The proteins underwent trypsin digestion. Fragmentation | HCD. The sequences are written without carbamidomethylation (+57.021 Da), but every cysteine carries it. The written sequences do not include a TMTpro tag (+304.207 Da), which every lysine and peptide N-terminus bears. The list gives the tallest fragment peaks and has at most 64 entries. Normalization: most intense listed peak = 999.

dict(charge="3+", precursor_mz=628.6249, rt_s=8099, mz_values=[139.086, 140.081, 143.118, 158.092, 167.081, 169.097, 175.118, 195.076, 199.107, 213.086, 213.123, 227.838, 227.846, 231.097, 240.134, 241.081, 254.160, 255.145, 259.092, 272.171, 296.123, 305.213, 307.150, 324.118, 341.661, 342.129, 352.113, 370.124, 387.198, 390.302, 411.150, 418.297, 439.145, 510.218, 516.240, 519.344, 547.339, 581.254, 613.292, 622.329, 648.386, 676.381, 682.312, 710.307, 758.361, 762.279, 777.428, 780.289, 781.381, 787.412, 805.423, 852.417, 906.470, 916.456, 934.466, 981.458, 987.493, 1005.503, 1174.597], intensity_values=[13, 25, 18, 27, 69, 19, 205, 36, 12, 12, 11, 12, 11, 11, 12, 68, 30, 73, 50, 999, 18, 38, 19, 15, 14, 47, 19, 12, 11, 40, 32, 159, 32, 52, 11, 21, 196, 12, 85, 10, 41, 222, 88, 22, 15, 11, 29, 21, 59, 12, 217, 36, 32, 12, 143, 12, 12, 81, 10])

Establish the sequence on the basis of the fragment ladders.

Precursor: m/z 628.6249; charge: 3+; neutral mass: 1882.853 Da.

y series | from C-terminus | start H2O + H+ (19.018):
y1 175.118: +156.100 = R
y2 272.171: +97.053 = P
y3 387.198: +115.027 = D
y4 516.240: +129.042 = E
y5 613.292: +97.052 = P
y6 780.289: +166.997 = S(+79.97)
Last y ion to MH+: 1103.57 = a gap that this step does not resolve

In the b series, reading runs from the N-terminus and begins at a proton (1.007):
b1 418.297: +417.290 = L/I with the terminal +304.21
b2 547.339: +129.042 = E
b3 676.381: +129.042 = E
b4 805.423: +129.042 = E
b5 934.466: +129.043 = E
b6 1005.503: +71.037 = A

b 1005.503 plus y 780.289 differs from the neutral mass plus two protons by 99.08 = V

LEEEEAVS[Phospho]PEDPR is the matched peptide, and its calculated mass is 1882.852 Da. The mass differences alone cannot distinguish L from I.

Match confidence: 99%
Fragment annotation:
- 272.171: y2
- 676.381: b3
- 805.423: b4
- 175.118: y1
- 547.339: b2
- 418.297: b1
- 934.466: b5
- 682.312: y6-H3PO4
- 613.292: y5
- 1005.503: b6
- 255.145: y2-NH3
- 241.081: EE-H2O internal
- 781.381: y7-H3PO4
- 259.092: EE internal
- 342.129: PED internal
- 648.386: a3
- 390.302: a1
- 305.213: cleaved tag
- 852.417: y8-H3PO4
- 906.470: a5
- 254.160: y2-H2O
- 777.428: a4
- 158.092: y1-NH3
- 519.344: a2
- 780.289: y6
- 307.150: y5++
- 324.118: PED-H2O internal
- 341.661: y6-H3PO4++
- 213.086: DP internal
- 787.412: b4-H2O
- 916.456: b5-H2O
- 987.493: b6-H2O
- 981.458: y9-H3PO4
- 387.198: y3
- 516.240: y4
- 231.097: EE-CO internal
- 762.279: y6-H2O